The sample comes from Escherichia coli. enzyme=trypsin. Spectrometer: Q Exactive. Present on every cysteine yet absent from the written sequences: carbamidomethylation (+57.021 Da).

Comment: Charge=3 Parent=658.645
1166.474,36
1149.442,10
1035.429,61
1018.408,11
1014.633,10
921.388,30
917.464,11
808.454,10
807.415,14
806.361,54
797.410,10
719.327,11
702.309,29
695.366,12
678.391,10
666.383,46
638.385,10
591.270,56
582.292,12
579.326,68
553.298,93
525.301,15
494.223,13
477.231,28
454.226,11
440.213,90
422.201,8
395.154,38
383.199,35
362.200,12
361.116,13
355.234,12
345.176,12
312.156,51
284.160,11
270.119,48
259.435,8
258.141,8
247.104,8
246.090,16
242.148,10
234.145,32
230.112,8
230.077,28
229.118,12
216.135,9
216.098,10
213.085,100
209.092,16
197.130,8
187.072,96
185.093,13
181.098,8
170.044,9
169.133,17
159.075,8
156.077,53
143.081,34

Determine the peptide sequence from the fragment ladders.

The precursor appears at m/z 658.645 with charge 3+; its neutral mass is 1972.913 Da.

Take water plus a proton (19.018) as the start and read the y series from the C-terminus:
y2 234.145: +215.127 = maybe K + S; order not shown
y3 362.200: +128.055 = Q
y4 477.231: +115.031 = D
y5 591.270: +114.039 = N
y6 719.327: +128.057 = Q
y7 806.361: +87.034 = S
y8 921.388: +115.027 = D
y9 1035.429: +114.041 = N
y10 1166.474: +131.045 = M
Taking the last y ion from MH+ leaves 807.45 = a gap, left open

b ions, from the N-terminus, starting at a proton (1.007):
b2 143.081: +142.074 = a gap consistent with A + A
b ion 454.226: +311.145 = a gap, left open
b ion 582.292: +128.066 = Q
b ion 695.366: +113.074 = L/I
b ion 808.454: +113.088 = L/I

Partial sequence: [142.074][311.145]QLLMNDSQNDQ[215.127]. L = Leu or Ile.

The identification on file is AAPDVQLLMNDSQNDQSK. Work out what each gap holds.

142.074 = AA (calculated 142.074)
311.145 = PDV (calculated 311.148)
215.127 = SK (calculated 215.127)
Whole peptide: calculated 1972.916 Da, measured 1972.913.

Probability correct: 99%
Fragment annotation:
m/z 143.08: b(2)
m/z 216.14: y(2)-H2O
m/z 230.11: y(4)-H2O^2
m/z 234.15: y(2)
m/z 312.16: PDV internal
m/z 345.18: y(3)-NH3
m/z 355.23: QLL internal
m/z 361.12: MND internal
m/z 362.20: y(3)
m/z 440.21: PDVQ internal
m/z 454.23: b(5)
m/z 477.23: y(4)
m/z 553.30: PDVQL internal
m/z 582.29: b(6)
m/z 591.27: y(5)
m/z 666.38: PDVQLL internal
m/z 695.37: b(7)
m/z 702.31: y(6)-NH3
m/z 719.33: y(6)
m/z 806.36: y(7)
m/z 808.45: b(8)
m/z 921.39: y(8)
m/z 1018.41: y(9)-NH3
m/z 1035.43: y(9)
m/z 1149.44: y(10)-NH3
m/z 1166.47: y(10)